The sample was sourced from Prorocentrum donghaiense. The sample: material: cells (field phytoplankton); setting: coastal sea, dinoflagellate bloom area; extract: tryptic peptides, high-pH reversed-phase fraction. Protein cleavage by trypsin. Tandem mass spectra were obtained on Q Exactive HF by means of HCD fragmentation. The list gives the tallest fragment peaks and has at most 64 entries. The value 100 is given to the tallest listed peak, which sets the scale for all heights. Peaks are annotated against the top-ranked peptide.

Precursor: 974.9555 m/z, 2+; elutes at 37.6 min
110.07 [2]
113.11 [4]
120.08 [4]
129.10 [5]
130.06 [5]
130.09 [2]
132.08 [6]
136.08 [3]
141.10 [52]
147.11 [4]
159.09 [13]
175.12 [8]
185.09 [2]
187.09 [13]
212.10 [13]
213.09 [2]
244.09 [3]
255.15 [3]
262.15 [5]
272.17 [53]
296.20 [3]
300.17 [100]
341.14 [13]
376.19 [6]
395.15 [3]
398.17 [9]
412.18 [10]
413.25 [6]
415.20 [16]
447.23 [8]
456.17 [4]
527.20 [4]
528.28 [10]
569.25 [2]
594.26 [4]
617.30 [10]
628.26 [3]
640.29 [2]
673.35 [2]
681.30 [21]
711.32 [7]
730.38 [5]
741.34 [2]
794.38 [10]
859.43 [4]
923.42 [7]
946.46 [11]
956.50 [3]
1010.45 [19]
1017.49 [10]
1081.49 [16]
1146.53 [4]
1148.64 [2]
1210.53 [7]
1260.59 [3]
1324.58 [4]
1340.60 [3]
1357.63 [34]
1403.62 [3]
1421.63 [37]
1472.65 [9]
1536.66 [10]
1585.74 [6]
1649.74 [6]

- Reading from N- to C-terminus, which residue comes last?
  R = arginine.

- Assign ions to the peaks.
  175.12 (y1 +R), 262.15 (y2 +S), 376.19 (y3 +N), 447.23 (y4 +A), 594.26 (y5 +M(+15.99)), 681.30 (y6 +S), 794.38 (y7 +I), 923.42 (y8 +E), 1010.45 (y9 +S), 1081.49 (y10 +A), 1210.53 (y11 +E), 1324.58 (y12 +N), 1421.63 (y13 +P), 711.32 (y13^2), 1536.66 (y14 +D), 1649.74 (y15 +L), 300.17 (b2 +IW), 413.25 (b3 +L), 528.28 (b4 +D), 617.30 (y6-CH4SO), 730.38 (y7-CH4SO), 859.43 (y8-CH4SO), 946.46 (y9-CH4SO), 1017.49 (y10-CH4SO), 1260.59 (y12-CH4SO), 1357.63 (y13-CH4SO), 1403.62 (y13-H2O), 1472.65 (y14-CH4SO), 1585.74 (y15-CH4SO), 272.17 (a2), 185.09 (internal DP-CO), 212.10 (internal PN), 213.09 (internal DP), 244.09 (internal NE), 341.14 (internal PNE), 412.18 (internal PNEA), 415.20 (internal WLD), 456.17 (internal DPNE), 628.26 (internal PNEASE), 159.09 (immonium W)

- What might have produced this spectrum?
  IWLDPNEASEISM(+15.99)ANSR (99%)